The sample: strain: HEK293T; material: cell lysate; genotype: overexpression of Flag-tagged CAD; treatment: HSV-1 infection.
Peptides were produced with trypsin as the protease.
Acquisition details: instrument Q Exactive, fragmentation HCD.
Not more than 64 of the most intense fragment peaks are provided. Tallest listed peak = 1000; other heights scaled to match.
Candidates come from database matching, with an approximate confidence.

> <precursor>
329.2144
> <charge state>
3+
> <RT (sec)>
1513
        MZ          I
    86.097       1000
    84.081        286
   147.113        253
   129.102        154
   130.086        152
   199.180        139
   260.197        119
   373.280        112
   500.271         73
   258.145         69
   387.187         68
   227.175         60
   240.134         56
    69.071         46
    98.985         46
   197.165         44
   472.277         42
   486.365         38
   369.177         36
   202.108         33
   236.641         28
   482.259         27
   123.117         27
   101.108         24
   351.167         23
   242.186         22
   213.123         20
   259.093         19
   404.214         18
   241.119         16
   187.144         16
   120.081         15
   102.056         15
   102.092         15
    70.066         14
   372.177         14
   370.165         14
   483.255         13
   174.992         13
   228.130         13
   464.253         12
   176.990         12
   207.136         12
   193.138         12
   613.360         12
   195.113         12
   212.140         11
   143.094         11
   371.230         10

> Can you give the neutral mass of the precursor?
984.621 Da, found by subtracting 1.00728 from the m/z and multiplying the difference by 3.

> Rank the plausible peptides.
#1 KEEILLIK | fairly high

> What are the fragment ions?
84.081 imm(K-NH3)
86.097 imm(L/I)
101.108 a1
102.056 imm(E)
129.102 y1-H2O
130.086 y1-NH3
147.113 y1
187.144 y3++
199.180 int IL-CO
227.175 int IL
240.134 b2-H2O
241.119 b2-NH3
242.186 y2-H2O
258.145 b2
259.093 int EE
260.197 y2
369.177 b3-H2O
370.165 b3-NH3
372.177 int EEI
373.280 y3
387.187 b3
472.277 a4
482.259 b4-H2O
486.365 y4
500.271 b4
613.360 b5

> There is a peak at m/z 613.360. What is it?
What appears at m/z 613.360 is b5, namely the first 5 residues (KEEIL), charge 1+.

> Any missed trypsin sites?
Yes; the enzyme missed 1, after K1.

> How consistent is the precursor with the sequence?
Calc. m/z 329.2146, error -0.6 ppm.

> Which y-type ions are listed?
y1, y2, y3 and y4.